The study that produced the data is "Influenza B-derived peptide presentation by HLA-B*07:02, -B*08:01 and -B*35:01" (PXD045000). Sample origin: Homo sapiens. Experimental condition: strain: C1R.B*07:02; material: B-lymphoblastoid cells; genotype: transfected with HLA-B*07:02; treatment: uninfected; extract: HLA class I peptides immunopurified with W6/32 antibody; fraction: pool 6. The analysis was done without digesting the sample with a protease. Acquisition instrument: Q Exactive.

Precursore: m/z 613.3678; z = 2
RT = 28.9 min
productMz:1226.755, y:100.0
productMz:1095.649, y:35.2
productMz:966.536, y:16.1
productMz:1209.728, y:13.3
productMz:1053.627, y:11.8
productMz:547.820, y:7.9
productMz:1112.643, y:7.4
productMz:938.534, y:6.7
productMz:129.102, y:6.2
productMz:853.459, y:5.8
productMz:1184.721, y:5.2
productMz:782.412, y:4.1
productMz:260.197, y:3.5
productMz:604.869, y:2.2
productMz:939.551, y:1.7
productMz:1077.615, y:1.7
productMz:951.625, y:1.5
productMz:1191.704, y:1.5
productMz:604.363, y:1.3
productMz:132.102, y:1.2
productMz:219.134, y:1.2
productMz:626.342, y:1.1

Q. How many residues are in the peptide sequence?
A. It has 11 residues.

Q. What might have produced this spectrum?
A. LPRDGKDALKL [confident, 99%]

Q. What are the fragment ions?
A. 132.10 = y1 | 260.20 = y2 | 547.82 = b10(2+) | 604.36 = precursor-18(2+) | 782.41 = b7 | 853.46 = b8 | 966.54 = b9 | 1077.62 = b10-17 | 1112.64 = y10

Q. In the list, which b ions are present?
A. b7, b8, b9 and b10.

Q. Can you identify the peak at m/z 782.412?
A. The signal at m/z 782.412 is annotated b7: the first 7 residues (LPRDGKD), charge 1+.

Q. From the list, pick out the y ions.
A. y1, y2 and y10.